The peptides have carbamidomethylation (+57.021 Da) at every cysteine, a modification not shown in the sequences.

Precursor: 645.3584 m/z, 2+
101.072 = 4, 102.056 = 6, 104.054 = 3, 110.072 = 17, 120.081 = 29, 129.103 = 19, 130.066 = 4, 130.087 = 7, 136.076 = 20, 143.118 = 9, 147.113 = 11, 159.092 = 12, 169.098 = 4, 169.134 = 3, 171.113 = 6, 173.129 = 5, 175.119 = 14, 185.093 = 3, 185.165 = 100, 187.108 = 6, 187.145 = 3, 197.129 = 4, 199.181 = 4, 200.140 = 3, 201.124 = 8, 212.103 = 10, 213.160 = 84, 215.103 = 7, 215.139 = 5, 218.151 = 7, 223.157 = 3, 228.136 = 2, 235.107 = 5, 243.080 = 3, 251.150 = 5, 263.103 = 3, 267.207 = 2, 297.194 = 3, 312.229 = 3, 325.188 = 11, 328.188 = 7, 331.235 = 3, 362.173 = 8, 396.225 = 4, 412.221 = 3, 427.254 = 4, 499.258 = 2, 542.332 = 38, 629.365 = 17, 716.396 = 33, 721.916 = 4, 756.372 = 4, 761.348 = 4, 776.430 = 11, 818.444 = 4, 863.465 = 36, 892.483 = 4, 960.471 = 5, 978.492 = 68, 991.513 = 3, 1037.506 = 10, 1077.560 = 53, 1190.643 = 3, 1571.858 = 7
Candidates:
1) VLVDFSSPNIAK (very strong)
Elemental formula: C59H96N14O18
Theoretical neutral mass: 1288.7027 Da
Backbone bonds with an ion: 10 of 11
Protein match: arginine--tRNA ligase (Tb11.46.0008, Q386W0)
Protein positions: 126-137
Protein's organism: Trypanosoma brucei
Measured neutral mass: 1288.702 Da
Stretches of unproven order: P8-N9
Interpreted peaks: a2 (185.165), b2 (213.160), y9 (978.492), y10 (1077.560), y5 (542.332), y8 (863.465), y7 (716.396), F immonium (120.081), y1-H2O (129.103), y6 (629.365), y1 (147.113), internal-PNI (325.188), internal-PN (212.103), internal-VDF (362.173), y2-NH3 (201.124), internal-VD (215.103), y1-NH3 (130.087), y2 (218.151), internal-LVD (328.188), internal-VD-CO (187.108), internal-FS (235.107), b4 (427.254), internal-PNIA (396.225), y3 (331.235), b3 (312.229), internal-DF (263.103), internal-SPNI (412.221), y11 (1190.643), y2-H2O (200.140), internal-SP (185.093), internal-NI (228.136)

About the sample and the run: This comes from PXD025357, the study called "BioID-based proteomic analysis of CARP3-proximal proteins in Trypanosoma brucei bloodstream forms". Sample: Trypanosoma brucei. Sample details: material: cells; time: bloodstream form. The digesting enzyme was trypsin. Instrument used: Q Exactive. The software merged each recognised isotope cluster into one peak at charge 1.